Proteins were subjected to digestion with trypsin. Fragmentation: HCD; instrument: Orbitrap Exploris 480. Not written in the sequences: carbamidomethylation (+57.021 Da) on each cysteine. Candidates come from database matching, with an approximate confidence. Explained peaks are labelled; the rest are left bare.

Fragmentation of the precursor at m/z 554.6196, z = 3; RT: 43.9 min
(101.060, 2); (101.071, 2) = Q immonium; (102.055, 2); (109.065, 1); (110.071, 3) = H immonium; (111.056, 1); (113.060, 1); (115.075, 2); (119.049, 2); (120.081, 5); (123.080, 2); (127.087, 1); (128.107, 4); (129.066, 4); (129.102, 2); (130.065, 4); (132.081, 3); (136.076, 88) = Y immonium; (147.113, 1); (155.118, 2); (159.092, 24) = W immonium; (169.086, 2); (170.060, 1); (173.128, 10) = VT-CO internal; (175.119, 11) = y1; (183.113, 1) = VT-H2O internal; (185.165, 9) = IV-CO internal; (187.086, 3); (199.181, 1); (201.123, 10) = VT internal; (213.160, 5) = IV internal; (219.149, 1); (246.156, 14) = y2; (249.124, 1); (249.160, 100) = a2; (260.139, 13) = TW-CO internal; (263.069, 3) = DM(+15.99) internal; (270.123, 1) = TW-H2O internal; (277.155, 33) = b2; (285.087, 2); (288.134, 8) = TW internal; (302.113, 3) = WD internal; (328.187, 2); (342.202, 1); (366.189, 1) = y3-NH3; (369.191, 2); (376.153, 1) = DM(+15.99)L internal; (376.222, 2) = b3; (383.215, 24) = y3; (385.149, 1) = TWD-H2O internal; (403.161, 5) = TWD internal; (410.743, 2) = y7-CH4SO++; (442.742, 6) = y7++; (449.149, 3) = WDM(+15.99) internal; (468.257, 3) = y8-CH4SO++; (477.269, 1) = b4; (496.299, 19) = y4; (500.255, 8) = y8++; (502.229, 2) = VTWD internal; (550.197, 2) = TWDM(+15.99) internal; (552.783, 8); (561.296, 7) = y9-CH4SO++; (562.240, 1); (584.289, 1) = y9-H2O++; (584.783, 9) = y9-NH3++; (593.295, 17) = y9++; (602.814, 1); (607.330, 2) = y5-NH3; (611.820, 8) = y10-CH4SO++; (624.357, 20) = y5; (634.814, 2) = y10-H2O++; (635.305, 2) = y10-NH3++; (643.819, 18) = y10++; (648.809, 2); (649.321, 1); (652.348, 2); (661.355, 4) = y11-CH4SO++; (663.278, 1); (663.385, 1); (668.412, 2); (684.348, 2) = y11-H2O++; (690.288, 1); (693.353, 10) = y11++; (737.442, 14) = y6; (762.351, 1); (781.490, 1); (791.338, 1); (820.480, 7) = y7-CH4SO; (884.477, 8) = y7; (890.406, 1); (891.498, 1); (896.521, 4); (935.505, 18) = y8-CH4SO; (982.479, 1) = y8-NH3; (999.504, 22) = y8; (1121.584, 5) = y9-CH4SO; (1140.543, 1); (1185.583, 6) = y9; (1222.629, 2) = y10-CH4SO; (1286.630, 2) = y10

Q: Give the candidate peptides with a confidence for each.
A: {"YIVTWDM(+15.99)LQIHAR": "near certain"}

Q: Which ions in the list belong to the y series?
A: y1, y2, y3, y4, y5, y6, y7, y8, y9, y10 and y11.

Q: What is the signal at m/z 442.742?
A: mz=442.742; ion=y7++; description=the last 7 residues (MLQIHAR), charge 2+